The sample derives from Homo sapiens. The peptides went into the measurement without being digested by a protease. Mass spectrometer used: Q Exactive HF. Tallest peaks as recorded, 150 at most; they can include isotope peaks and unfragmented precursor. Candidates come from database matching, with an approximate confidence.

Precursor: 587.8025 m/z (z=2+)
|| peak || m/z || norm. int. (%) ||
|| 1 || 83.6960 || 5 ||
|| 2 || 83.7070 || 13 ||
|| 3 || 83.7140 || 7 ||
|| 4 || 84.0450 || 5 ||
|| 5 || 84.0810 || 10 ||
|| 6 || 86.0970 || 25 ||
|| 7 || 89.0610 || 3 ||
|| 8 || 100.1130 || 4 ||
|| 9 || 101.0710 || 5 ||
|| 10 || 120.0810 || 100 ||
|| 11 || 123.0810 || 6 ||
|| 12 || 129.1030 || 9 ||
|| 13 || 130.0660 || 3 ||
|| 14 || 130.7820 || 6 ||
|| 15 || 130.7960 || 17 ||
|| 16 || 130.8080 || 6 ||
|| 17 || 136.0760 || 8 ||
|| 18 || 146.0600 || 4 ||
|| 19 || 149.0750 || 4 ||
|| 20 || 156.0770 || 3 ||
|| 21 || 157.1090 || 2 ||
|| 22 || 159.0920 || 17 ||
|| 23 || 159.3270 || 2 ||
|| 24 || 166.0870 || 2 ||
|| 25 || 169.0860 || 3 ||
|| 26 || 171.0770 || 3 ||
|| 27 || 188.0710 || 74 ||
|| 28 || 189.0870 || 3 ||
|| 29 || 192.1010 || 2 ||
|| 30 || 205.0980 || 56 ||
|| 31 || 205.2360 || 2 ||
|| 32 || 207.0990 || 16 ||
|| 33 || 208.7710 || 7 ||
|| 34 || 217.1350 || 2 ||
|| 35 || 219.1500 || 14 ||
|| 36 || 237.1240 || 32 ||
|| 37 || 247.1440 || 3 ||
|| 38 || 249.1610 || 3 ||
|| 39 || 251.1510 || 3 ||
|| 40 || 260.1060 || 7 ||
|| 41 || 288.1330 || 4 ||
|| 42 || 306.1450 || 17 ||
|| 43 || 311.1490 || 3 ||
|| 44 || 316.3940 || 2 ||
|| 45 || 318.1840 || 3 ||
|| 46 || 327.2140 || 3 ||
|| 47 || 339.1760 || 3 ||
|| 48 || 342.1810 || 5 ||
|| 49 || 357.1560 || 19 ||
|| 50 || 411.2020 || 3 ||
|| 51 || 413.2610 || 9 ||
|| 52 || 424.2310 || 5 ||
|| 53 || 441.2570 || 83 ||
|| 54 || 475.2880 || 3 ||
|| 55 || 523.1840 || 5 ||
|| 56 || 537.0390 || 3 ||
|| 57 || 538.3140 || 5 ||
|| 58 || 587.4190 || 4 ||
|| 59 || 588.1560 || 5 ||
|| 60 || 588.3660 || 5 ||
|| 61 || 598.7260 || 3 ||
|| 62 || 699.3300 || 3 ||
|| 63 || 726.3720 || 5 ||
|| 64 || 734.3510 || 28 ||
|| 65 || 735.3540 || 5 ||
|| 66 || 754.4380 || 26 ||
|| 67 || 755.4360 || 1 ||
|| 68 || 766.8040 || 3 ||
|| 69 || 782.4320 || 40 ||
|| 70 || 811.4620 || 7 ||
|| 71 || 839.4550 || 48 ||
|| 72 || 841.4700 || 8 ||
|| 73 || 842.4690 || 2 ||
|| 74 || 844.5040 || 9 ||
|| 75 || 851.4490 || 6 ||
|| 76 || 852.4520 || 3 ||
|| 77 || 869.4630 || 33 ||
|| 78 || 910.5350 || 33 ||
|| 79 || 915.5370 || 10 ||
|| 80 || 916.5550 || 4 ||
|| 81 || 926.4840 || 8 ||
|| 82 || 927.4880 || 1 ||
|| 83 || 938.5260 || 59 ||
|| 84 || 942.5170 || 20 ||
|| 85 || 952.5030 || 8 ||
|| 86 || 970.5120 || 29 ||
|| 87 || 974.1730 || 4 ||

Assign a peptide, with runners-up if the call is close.
RVANPPFSTW (near certain)

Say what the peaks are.
y1 (205.0980); y2 (306.1450); y6 (734.3510); b3 (327.2140); b4 (441.2570); b5 (538.3140); b6 2+ (318.1840); b7 (782.4320); b8 (869.4630); b9 (970.5120); y2-H2O (288.1330); b4-NH3 (424.2310); b8-H2O (851.4490); b9-H2O (952.5030); a4 (413.2610); a7 (754.4380); a8 (841.4700); a9 (942.5170); internal ST-H2O (171.0770); internal ST (189.0870); internal PPF (342.1810); imm F (120.0810); imm W (159.0920); y6 iso1 (735.3540); a7 iso1 (755.4360); a8 iso1 (842.4690); b8-H2O iso1 (852.4520)

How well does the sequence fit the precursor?
The computed m/z is 587.8038; the error is therefore -2.3 ppm.

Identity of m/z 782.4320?
The ion b7 accounts for m/z 782.4320: the first 7 residues (RVANPPF), charge 1+.

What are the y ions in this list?
y1, y2 and y6.